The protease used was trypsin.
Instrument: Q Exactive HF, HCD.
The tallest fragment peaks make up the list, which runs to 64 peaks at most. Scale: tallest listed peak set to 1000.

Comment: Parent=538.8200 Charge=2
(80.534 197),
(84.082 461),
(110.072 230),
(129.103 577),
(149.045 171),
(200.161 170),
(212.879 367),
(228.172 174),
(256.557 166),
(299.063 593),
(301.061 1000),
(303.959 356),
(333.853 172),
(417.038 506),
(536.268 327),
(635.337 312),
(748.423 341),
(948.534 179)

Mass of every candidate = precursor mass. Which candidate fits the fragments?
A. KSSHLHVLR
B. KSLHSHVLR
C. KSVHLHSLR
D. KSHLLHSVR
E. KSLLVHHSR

E
Matched b and y ion counts: 1 for A, 2 for B, 1 for C, 1 for D and 4 for E.

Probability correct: 99%
Peak identities: imm(K-NH3) at 84.08, imm(H) at 110.07, y4 at 536.27, y5 at 635.34, y6 at 748.42, y8 at 948.53